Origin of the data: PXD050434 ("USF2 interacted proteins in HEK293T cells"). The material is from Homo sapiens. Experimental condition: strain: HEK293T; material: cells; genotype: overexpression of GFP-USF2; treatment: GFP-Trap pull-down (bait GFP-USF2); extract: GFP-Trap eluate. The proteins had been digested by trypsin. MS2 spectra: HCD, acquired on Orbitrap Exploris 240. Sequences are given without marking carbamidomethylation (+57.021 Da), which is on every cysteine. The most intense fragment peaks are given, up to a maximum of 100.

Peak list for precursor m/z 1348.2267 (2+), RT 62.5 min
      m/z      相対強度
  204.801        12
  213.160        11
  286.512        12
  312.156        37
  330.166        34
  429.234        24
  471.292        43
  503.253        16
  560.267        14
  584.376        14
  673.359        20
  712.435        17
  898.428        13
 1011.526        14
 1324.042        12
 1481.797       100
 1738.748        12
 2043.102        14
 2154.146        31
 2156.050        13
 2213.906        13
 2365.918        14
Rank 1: ESLVLPIYEGIPVLNCWGALPLGGK [0.90]
Modifications: only the fixed ones; Precursor error: -2.5 ppm; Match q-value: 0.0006; Order not shown by the fragments: E1-L3, P6-I11, P12-W17, G18-A19, P21-K25
Marked peaks: 1481.797 = y14, 471.292 = y5, 312.156 = b3-H2O, 330.166 = b3, 2154.146 = y20, 429.234 = b4, 673.359 = internal PIYEGI, 712.435 = y8, 503.253 = internal PIYE, 584.376 = y6, 213.160 = internal LV